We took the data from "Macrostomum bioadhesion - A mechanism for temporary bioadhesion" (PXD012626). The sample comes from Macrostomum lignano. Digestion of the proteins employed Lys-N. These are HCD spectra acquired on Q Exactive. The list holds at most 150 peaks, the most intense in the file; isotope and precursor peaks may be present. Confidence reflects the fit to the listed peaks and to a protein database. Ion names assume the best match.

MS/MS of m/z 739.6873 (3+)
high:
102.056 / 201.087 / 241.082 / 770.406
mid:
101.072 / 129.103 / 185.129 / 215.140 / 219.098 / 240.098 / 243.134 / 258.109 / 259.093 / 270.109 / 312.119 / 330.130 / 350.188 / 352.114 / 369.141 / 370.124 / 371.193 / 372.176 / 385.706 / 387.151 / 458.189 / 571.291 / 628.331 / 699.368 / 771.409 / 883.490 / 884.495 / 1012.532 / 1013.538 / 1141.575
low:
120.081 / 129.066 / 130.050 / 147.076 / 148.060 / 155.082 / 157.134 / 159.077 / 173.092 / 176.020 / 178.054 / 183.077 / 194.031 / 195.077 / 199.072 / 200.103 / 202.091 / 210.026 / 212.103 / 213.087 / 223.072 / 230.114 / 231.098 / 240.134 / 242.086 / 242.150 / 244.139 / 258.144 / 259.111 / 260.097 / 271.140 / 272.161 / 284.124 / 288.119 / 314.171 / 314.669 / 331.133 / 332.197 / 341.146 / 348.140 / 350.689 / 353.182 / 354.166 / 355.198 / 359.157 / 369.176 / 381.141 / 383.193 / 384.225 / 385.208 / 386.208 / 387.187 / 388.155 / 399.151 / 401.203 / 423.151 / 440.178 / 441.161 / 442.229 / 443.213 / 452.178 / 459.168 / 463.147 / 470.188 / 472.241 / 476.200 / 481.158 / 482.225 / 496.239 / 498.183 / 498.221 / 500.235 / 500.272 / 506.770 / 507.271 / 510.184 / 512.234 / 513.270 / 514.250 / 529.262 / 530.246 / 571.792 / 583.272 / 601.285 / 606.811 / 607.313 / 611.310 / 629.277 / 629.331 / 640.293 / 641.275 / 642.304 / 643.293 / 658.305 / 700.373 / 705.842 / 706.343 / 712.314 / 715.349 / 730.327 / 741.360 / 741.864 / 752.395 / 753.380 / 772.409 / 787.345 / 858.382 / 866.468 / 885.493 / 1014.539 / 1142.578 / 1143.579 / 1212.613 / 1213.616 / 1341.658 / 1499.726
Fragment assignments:
mz,ion
201.09,y2-H2O
102.06,immonium E
770.41,b7
883.49,b8
699.37,b6
330.13,y3-H2O
1012.53,b9
369.14,int. EQE-H2O
387.15,int. EQE
101.07,immonium Q
771.41,b7 M+1
628.33,b5
1141.58,b10
219.10,y2
884.50,b8 M+1
371.19,int. ELQ
270.11,int. AES-H2O
458.19,y4-H2O
385.71,b7^2+
372.18,int. EEL
571.29,b10^2+
1013.54,b9 M+1
350.19,b6^2+
1142.58,b10 M+1
500.27,b4
700.37,b6 M+1
1212.61,b11
314.17,int. ALE
288.12,int. AES
506.77,b9^2+
202.09,y2-H2O M+1
401.20,int. ESAL
705.84,b13-H2O^2+
606.81,b11^2+
571.79,b10^2+ M+1
500.24,int. EELQ
443.21,int. ALEE
476.20,y4
753.38,b7-NH3
272.16,int. SAL
507.27,b9^2+ M+1
386.21,b7^2+ M+1
387.19,b3
1213.62,b11 M+1
706.34,b13-H2O^2+ M+1
240.13,b2-H2O
348.14,y3
629.33,b5 M+1
741.36,b14-H2O^2+
611.31,b5-NH3
353.18,int. ELQ-H2O
741.86,b14-H2O^2+ M+1
385.21,int. AALE
354.17,int. EEL-H2O
885.49,b8 M+2
607.31,b11^2+ M+1
350.69,b6^2+ M+1
1014.54,b9 M+2
258.14,b2
752.40,b7-H2O
772.41,b7 M+2
858.38,y8-H2O
369.18,b3-H2O
1499.73,b14
866.47,b8-NH3
388.16,int. EQE M+1
1341.66,b12
331.13,y3-H2O M+1
359.16,int. AESA
1143.58,b10 M+2
271.14,int. QAA
384.23,int. LQAA
442.23,int. ELQA
Rank 1: KEELQAALEEAESALEQEEA
Assignment confidence: 99%
Elemental formula: C92H149N23O40
Precursor error: +3.1 ppm
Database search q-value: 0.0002
Precursor neutral mass: 2216.040 Da